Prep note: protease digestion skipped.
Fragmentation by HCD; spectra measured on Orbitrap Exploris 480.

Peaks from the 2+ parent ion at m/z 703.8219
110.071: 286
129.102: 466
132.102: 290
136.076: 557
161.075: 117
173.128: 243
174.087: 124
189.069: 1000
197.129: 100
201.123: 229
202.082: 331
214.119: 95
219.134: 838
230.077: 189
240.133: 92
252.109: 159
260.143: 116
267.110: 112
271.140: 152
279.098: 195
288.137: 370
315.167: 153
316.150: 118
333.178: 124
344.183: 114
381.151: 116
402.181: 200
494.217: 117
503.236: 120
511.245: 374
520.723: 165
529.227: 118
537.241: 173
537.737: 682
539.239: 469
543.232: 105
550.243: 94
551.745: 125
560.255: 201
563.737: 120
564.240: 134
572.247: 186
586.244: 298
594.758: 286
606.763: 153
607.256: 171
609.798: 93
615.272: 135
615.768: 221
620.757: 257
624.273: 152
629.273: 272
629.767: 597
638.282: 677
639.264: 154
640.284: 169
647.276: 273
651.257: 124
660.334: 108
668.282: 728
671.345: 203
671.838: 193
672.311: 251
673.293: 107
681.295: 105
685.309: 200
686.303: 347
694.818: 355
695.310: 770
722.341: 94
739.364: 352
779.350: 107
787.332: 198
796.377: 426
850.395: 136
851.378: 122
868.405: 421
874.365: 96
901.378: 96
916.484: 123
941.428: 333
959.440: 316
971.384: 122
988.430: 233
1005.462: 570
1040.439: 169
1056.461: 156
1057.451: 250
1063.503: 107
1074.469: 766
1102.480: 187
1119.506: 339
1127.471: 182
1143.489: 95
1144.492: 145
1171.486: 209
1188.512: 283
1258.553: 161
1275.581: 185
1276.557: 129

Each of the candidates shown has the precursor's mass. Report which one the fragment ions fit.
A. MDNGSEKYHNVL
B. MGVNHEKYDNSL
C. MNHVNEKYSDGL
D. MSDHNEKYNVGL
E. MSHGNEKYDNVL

Selected: B, MGVNHEKYDNSL.

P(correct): 99%
Ions assigned: 110.071 is imm(H); 132.102 is y1; 136.076 is imm(Y); 161.075 is a2; 174.087 is int. NS-CO; 189.069 is b2; 201.123 is y2-H2O; 202.082 is int. NS; 214.119 is int. VN; 219.134 is y2; 230.077 is int. DN; 252.109 is int. NH; 260.143 is a3; 267.110 is int. HE; 271.140 is int. GVN; 279.098 is int. YD; 288.137 is b3; 315.167 is y3-H2O; 316.150 is y3-NH3; 333.178 is y3; 381.151 is int. NHE; 402.181 is b4; 503.236 is y8++; 511.245 is a5; 529.227 is b9-NH3++; 537.737 is b9++; 539.239 is b5; 551.745 is y9-NH3++; 560.255 is y9++; 586.244 is b10-NH3++; 594.758 is b10++; 629.273 is b11-H2O++; 629.767 is b11-NH3++; 640.284 is a6; 651.257 is b6-NH3; 668.282 is b6; 694.818 is parent-H2O++; 695.310 is parent-NH3++; 722.341 is y6-NH3; 739.364 is y6; 779.350 is b7-NH3; 796.377 is b7; 850.395 is y7-H2O; 851.378 is y7-NH3; 868.405 is y7; 941.428 is b8-H2O; 959.440 is b8; 988.430 is y8-NH3; 1005.462 is y8; 1056.461 is b9-H2O; 1057.451 is b9-NH3; 1074.469 is b9; 1102.480 is y9-NH3; 1119.506 is y9; 1171.486 is b10-NH3; 1188.512 is b10